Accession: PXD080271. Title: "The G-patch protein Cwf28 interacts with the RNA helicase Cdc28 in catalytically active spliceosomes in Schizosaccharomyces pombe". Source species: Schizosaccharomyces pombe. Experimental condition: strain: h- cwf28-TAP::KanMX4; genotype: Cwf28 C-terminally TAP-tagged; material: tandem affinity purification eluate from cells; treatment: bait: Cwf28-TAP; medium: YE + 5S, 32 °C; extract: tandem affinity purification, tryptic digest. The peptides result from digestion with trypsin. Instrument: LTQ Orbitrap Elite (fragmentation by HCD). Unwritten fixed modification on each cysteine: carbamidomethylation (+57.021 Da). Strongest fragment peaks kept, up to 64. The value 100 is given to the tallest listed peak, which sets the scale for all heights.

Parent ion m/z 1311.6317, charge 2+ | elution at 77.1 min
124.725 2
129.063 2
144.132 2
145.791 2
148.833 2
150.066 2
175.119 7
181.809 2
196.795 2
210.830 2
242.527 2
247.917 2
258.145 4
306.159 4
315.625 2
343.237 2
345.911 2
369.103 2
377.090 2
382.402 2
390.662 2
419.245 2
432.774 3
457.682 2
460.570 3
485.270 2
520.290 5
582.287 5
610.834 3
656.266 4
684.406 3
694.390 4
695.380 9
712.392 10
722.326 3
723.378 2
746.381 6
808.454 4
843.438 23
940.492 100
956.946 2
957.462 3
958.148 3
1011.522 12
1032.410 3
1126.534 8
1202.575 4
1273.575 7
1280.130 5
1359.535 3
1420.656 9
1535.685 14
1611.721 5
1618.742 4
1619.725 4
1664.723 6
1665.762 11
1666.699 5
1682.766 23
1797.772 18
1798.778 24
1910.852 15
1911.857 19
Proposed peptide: SLGINNLLDFDFM(ox)DAPPPETLMR (0.99)
Modifications: oxidation on M13
Formula: C116H180N28O37S2
Error: -0.7 ppm
Matched intensity: 82%
Cleavages seen: 17 of 22
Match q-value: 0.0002
Protein's organism: Schizosaccharomyces pombe
Neutral mass: 2621.249 Da
Residues whose order the peaks leave open: S1-G3, I4-N5, N6-L7, P18-E19
Assigned peaks:
- y1, 175.119
- b3, 258.145
- y2, 306.159
- y3, 419.245
- b5, 485.270
- y4, 520.290
- b6-NH3, 582.287
- a7, 684.406
- b7-H2O, 694.390
- b7-NH3, 695.380
- b7, 712.392
- y6, 746.381
- b8-NH3, 808.454
- y7, 843.438
- b9, 940.492
- y9, 1011.522
- y10, 1126.534
- y21-H2O²⁺, 1202.575
- y11, 1273.575
- y12, 1420.656
- y13, 1535.685
- b14, 1611.721
- y14-CH4SO, 1618.742
- y14-H2O, 1664.723
- b15-NH3, 1665.762
- b15, 1682.766
- y15, 1797.772
- y15 isotope, 1798.778
- y16, 1910.852
- y16 isotope, 1911.857